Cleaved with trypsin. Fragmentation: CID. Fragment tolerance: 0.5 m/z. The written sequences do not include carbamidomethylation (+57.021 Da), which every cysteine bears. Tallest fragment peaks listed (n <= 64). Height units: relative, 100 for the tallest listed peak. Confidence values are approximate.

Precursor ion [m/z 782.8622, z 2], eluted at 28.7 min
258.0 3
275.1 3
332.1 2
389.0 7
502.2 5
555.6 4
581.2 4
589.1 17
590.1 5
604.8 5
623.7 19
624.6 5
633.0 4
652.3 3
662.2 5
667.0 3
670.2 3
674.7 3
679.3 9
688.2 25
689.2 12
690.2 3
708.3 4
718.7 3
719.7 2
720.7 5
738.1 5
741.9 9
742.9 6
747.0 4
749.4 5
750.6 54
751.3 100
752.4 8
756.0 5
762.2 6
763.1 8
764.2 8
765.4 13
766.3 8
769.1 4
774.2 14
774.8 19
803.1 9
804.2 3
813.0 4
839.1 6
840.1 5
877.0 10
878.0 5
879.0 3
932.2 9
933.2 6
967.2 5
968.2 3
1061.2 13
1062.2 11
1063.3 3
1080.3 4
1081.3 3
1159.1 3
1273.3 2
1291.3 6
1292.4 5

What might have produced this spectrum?
(+42.01)-M(+15.99)EGKEEDVSLGANK
Reliability: secure, 99%

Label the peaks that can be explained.
688.2 [y7], 774.8 [prec-NH3²⁺], 623.7 [y12²⁺], 589.1 [y6], 1061.2 [y10], 689.2 [y7 13C], 1062.2 [y10 13C], 877.0 [b7], 932.2 [y9], 679.3 [y13-H2O²⁺], 803.1 [y8], 389.0 [y4], 933.2 [y9 13C], 762.2 [b6], 502.2 [y5], 590.1 [y6 13C], 878.0 [b7 13C], 633.0 [b5], 804.2 [y8 13C], 670.2 [y7-H2O], 332.1 [y3]

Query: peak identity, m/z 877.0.
The peak at m/z 877.0 is the ion b7, which here means the first 7 residues (MEGKEED), charge 1+.

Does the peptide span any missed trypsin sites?
1 left uncut: after K4.